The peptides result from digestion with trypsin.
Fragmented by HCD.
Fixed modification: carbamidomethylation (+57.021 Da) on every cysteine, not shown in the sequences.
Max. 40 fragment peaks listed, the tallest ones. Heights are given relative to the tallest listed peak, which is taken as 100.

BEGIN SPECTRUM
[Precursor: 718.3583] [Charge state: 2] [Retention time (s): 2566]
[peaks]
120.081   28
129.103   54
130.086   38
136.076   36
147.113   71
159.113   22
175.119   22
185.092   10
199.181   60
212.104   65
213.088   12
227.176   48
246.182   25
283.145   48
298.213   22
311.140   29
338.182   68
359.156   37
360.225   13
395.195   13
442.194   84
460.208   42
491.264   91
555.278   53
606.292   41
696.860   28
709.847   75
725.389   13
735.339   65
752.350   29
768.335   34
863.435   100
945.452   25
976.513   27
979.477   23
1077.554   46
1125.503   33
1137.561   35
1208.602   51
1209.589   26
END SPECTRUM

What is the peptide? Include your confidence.
[+43.0058]-SVETIKEDMNVK - firm, 99%

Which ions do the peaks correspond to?
129.103 (y1-H2O+), 130.086 (y1-NH3+), 147.113 (y1+), 212.104 (b2-H2O+), 246.182 (y2+), 359.156 (b3+), 360.225 (y3+), 442.194 (b4-H2O+), 460.208 (b4+), 491.264 (y4+), 555.278 (b5-H2O+), 606.292 (y5+), 709.847 (precursor-NH3++), 735.339 (y6+), 863.435 (y7+), 945.452 (b8+), 976.513 (y8+), 1077.554 (y9+)

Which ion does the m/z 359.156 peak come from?
Identity of m/z 359.156: b3+ - the first 3 residues (SVE), charge 1+.

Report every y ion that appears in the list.
y1, y2, y3, y4, y5, y6, y7, y8 and y9.

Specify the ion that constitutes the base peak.
The signal at m/z 863.435 corresponds to y7+, namely the last 7 residues (KEDMNVK), charge 1+.